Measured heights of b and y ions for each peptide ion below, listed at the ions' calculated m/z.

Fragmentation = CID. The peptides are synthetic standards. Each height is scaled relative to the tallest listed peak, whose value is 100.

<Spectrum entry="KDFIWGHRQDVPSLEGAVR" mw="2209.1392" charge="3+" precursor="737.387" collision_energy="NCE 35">
<mz_values>244.129 345.224 345.684 374.195 391.198 402.246 414.732 464.267 504.282 520.775 521.780 531.289 584.804 585.809 642.318 644.373 663.860 690.361 691.852 731.405 732.389 747.382 760.900 783.894 828.457 840.436 853.940 884.441 904.958 910.482 927.526 933.468 968.987 984.016 1018.521 1040.542 1041.529 1042.553 1170.611 1283.628 1382.696</mz_values>
<intensity_values>4 1 1 4 4 11 12 2 9 6 4 7 5 6 69 10 14 11 56 14 3 4 52 4 82 4 100 8 11 31 44 8 6 75 13 6 70 38 3 2 3</intensity_values>
<assignment>"b2" "y3" "b5++" "b6++" "b3" "y4" "y8++" "y9++" "b4" "b8++" "y10++" "y5" "b9++" "y11++" "b10++" "y6" "y12++" "b5" "b11++" "y7" "y13++" "b6" "y14++" "b13++" "y8" "b14++" "y15++" "b7" "b15++" "y16++" "y9" "b16++" "b17++" "y17++" "b18++" "b8" "y18++" "y10" "y11" "b10" "b11"</assignment>
</Spectrum>

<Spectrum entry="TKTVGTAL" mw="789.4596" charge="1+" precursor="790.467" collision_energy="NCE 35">
<mz_values>230.150 331.198 361.208 430.266 460.277 487.287 561.324 588.335 659.372 689.419</mz_values>
<intensity_values>3 5 3 28 16 14 24 36 100 3</intensity_values>
<assignment>"b2" "b3" "y4" "b4" "y5" "b5" "y6" "b6" "b7" "y7"</assignment>
</Spectrum>

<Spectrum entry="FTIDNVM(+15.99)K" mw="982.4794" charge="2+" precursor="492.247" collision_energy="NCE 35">
<mz_values>147.113 249.123 294.148 362.207 368.189 393.217 418.713 477.234 507.260 622.286 690.346 735.371 836.418 837.381</mz_values>
<intensity_values>2 32 4 2 12 6 5 8 9 38 2 100 11 7</intensity_values>
<assignment>"y1" "b2" "y2" "b3" "y6++" "y3" "y7++" "b4" "y4" "y5" "b6" "y6" "y7" "b7"</assignment>
</Spectrum>

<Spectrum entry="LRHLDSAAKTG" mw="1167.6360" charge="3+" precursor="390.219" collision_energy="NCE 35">
<mz_values>177.087 204.129 260.671 267.648 305.182 318.185 361.701 376.219 381.703 397.219 407.251 432.738 447.256 450.233 496.785 520.335 528.283 534.288 635.362 649.315 793.432 864.469</mz_values>
<intensity_values>7 1 9 3 7 100 31 38 24 4 32 9 9 3 28 9 12 43 3 10 3 9</intensity_values>
<assignment>"y2" "b3++" "b4++" "y6++" "y3" "b5++" "b6++" "y4" "y8++" "b7++" "b3" "b8++" "y5" "y9++" "b9++" "b4" "y10++" "y6" "b5" "y7" "b7" "b8"</assignment>
</Spectrum>

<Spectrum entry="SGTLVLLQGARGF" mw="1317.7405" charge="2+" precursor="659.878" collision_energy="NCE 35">
<mz_values>223.108 246.108 359.193 379.209 450.246 458.261 507.267 537.327 548.827 571.345 577.338 587.851 616.362 635.326 684.429 748.410 812.488 861.494 869.509 940.546 960.562 1073.647 1096.647 1153.669</mz_values>
<intensity_values>5 1 4 27 9 15 42 2 100 17 29 2 4 24 16 25 28 33 6 20 10 1 25 3</intensity_values>
<assignment>"y2" "b3" "b4" "y3" "y4" "b5" "y5" "y10++" "b11++" "b6" "b12++" "y11++" "y12++" "y6" "b7" "y7" "b8" "y8" "b9" "b10" "y9" "y10" "b11" "b12"</assignment>
</Spectrum>

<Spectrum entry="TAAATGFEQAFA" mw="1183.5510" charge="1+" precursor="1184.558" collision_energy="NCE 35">
<mz_values>565.262 620.304 749.346 769.352 870.399 877.405 941.436 948.442 1012.473 1083.510 1095.510</mz_values>
<intensity_values>2 4 12 6 14 25 14 83 11 2 100</intensity_values>
<assignment>"y5" "b7" "b8" "y7" "y8" "b9" "y9" "b10" "y10" "y11" "b11"</assignment>
</Spectrum>

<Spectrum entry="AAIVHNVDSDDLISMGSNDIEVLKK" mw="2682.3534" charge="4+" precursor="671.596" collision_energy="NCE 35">
<mz_values>256.166 355.234 410.719 440.899 454.235 478.594 479.782 487.360 492.293 511.749 516.289 523.298 551.809 554.631 569.262 592.973 606.336 616.403 617.329 621.984 625.804 660.845 682.346 705.404 717.387 725.862 729.487 731.363 773.929 777.049 791.383 810.072 819.893 820.431 831.443 844.514 847.767 871.446 888.956 907.463 932.472 958.557 989.986 1096.541 1137.517 1250.601</mz_values>
<intensity_values>1 1 3 2 3 3 2 1 1 3 5 3 25 3 22 1 3 5 28 5 29 87 4 3 80 7 2 1 16 6 3 30 1 6 10 1 100 8 6 3 11 2 12 1 8 6</intensity_values>
<assignment>"b3" "b4" "b8++" "y12+++" "b9++" "y13+++" "y8++" "y4" "b5" "b10++" "y14+++" "y9++" "y10++" "y15+++" "b11++" "y16+++" "b6" "y5" "y11++" "y17+++" "b12++" "y12++" "b13++" "b7" "y13++" "b14++" "y6" "y20+++" "y14++" "y21+++" "b15++" "y22+++" "b16++" "b8" "y15++" "y7" "y23+++" "y24+++" "y16++" "b9" "y17++" "y8" "y18++" "y20++" "b11" "b12"</assignment>
</Spectrum>

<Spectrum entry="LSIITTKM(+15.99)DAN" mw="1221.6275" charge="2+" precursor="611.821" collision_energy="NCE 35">
<mz_values>201.123 297.631 314.207 379.245 398.679 427.292 455.221 466.160 510.276 511.763 528.339 545.794 555.279 594.255 629.387 695.303 757.482 796.351 904.517 909.435 1019.544 1022.519 1090.581</mz_values>
<intensity_values>4 8 23 2 15 25 19 6 21 25 12 50 12 100 4 29 4 88 4 31 6 6 35</intensity_values>
<assignment>"b2" "y5++" "b3" "b7++" "y7++" "b4" "y8++" "y4" "b9++" "y9++" "b5" "b10++" "y10++" "y5" "b6" "y6" "b7" "y7" "b8" "y8" "b9" "y9" "b10"</assignment>
</Spectrum>

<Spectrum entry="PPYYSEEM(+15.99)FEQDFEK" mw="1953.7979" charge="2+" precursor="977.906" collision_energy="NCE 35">
<mz_values>276.155 358.176 423.224 521.239 538.251 608.271 609.753 666.309 717.790 737.314 795.352 799.322 866.357 880.853 929.380 942.420 1013.392 1089.456 1160.460 1218.498 1289.503 1347.541 1417.562 1434.573 1532.589 1597.636 1679.657 1760.700 1808.700 1857.752</mz_values>
<intensity_values>3 18 85 51 51 22 9 60 2 54 38 7 75 12 55 49 48 44 46 45 86 28 39 69 100 39 16 17 27 5</intensity_values>
<assignment>"y2" "b3" "y3" "b4" "y4" "b5" "y9++" "y5" "y11++" "b6" "y6" "y12++" "b7" "y13++" "y14++" "y7" "b8" "y8" "b9" "y9" "b10" "y10" "b11" "y11" "b12" "y12" "b13" "y13" "b14" "y14"</assignment>
</Spectrum>

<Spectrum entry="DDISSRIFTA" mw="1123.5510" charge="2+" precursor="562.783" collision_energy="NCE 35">
<mz_values>191.103 231.061 338.171 344.145 391.214 394.201 431.177 447.756 451.255 467.735 505.269 518.209 607.356 674.310 694.388 781.420 787.394 894.504 934.463 1035.510</mz_values>
<intensity_values>23 4 18 14 5 1 12 16 8 10 3 100 6 23 18 55 52 6 86 3</intensity_values>
<assignment>"y2" "b2" "y3" "b3" "y7++" "b7++" "b4" "y8++" "y4" "b8++" "y9++" "b5" "y5" "b6" "y6" "y7" "b7" "y8" "b8" "b9"</assignment>
</Spectrum>

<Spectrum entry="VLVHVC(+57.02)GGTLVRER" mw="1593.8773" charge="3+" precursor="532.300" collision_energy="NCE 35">
<mz_values>175.119 213.160 312.228 336.711 411.718 415.746 444.257 449.287 462.242 518.784 524.272 548.355 573.806 642.336 646.369 691.870 710.890 748.412 822.429</mz_values>
<intensity_values>3 12 2 3 2 1 3 9 100 2 41 6 56 62 2 64 4 8 1</intensity_values>
<assignment>"y1" "b2" "b3" "y5++" "b8++" "y7++" "y8++" "b4" "b9++" "b10++" "y9++" "b5" "y10++" "y11++" "b12++" "y12++" "b13++" "y13++" "b8"</assignment>
</Spectrum>

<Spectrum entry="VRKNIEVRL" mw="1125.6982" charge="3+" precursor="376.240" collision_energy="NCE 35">
<mz_values>249.661 256.177 288.203 306.203 315.203 370.724 384.272 387.271 436.272 498.315 514.322 516.314 629.398</mz_values>
<intensity_values>17 7 5 26 7 100 17 74 5 33 5 81 14</intensity_values>
<assignment>"b4++" "b2" "y2" "b5++" "y5++" "b6++" "b3" "y3" "y7++" "b4" "y8++" "y4" "y5"</assignment>
</Spectrum>

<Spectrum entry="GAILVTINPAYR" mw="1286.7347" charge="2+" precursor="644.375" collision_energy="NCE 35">
<mz_values>242.150 338.182 355.234 409.219 454.302 467.261 506.272 523.803 555.350 580.345 615.864 620.315 668.434 733.399 782.477 834.447 879.530 933.515 950.567 1046.599 1113.630</mz_values>
<intensity_values>10 6 22 6 44 1 37 10 32 6 6 89 22 46 13 100 1 42 4 9 5</intensity_values>
<assignment>"b3" "y2" "b4" "y3" "b5" "y8++" "y4" "y9++" "b6" "y10++" "y11++" "y5" "b7" "y6" "b8" "y7" "b9" "y8" "b10" "y9" "b11"</assignment>
</Spectrum>